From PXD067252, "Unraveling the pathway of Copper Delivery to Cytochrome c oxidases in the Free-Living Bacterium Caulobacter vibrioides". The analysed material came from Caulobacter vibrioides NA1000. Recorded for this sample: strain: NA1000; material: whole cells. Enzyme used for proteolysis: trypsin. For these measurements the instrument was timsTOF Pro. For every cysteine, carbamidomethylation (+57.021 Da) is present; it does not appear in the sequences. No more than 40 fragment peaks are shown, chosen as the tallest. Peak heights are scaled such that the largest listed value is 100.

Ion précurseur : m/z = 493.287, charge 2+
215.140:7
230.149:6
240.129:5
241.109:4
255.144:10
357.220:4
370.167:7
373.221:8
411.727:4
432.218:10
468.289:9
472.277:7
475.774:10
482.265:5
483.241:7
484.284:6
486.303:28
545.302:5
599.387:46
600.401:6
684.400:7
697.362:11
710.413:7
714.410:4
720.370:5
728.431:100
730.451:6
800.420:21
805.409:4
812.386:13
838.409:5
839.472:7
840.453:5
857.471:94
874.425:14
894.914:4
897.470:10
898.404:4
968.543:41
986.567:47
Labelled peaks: 373.221 [y3 +TPR] | 486.303 [y4 +I] | 599.387 [y5 +L] | 728.431 [y6 +E] | 857.471 [y7 +E] | 714.410 [b6] | 255.144 [y2-NH3] | 468.289 [y4-H2O] | 710.413 [y6-H2O] | 840.453 [y7-NH3] | 482.265 [b4-H2O] | 483.241 [b4-NH3] | 230.149 [a2] | 484.284 [prec-H2O++] | 215.140 [int(IT)]
Possible identities:
1. KEELITPR - 0.99
PTMs: none | Molecular formula: C43H76N12O14 | Theoretical neutral mass: 984.5604 Da | Cleavages seen: 6 of 7 | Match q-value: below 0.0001 | Protein: Transcription termination factor Rho (rho, A0A0H3CG88) | Protein positions: 426-433 | Order not shown by the fragments: P7-R8